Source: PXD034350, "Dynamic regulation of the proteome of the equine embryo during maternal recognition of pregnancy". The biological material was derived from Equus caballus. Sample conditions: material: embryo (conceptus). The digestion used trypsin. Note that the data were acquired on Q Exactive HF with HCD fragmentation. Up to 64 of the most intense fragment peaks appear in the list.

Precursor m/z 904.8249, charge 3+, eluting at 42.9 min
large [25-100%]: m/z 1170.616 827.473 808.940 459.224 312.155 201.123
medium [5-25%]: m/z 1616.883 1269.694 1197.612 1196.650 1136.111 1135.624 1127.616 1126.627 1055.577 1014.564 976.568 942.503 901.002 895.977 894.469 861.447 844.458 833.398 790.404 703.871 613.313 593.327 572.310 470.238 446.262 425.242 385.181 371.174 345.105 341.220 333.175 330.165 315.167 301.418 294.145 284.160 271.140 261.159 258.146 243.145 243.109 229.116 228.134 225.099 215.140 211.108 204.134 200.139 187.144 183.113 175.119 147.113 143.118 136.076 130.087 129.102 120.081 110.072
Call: EVTINQNLLAPLHVDIDPSIQQVR (secure, 99%)
Modifications: none; Formula: C119H198N34O38; Monoisotopic mass: 2711.4606 Da; Explained intensity: 57%; Bond coverage: 14 of 23; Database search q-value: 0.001; Source protein: Keratin, type II cytoskeletal 7 (KRT7, A0A5F5Q155); Organism: Equus caballus; Order taken from the database: E1-V2, N5-Q6, N7-L8, P11-L12, P18-V23
Assignments: imm H = 110.072, y1 = 175.119, int(TI-CO) = 187.144, int(IN-CO) = 200.139, a2 = 201.123, b2-H2O = 211.108, int(TI) = 215.140, int(IN) = 228.134, b2 = 229.116, int(NQ) = 243.109, b3-H2O = 312.155, b3 = 330.165, int(NLL) = 341.220, b4-H2O = 425.242, int(INQN) = 470.238, y12²⁺ = 703.871, y14²⁺ = 808.940, y7 = 827.473, y15²⁺ = 844.458, b8-H2O = 894.469, y16²⁺ = 901.002, y8 = 942.503, y18²⁺ = 1014.564, y9 = 1055.577, y20²⁺ = 1135.624, y10 = 1170.616, y11 = 1269.694, y14 = 1616.883
Likely co-fragmented peptide: HSQFIGYPITLYLEK [z=2] - y1 = 147.113, b2 = 225.099, b5 = 613.313, b7 = 833.398, y8 = 976.568, y10 = 1196.650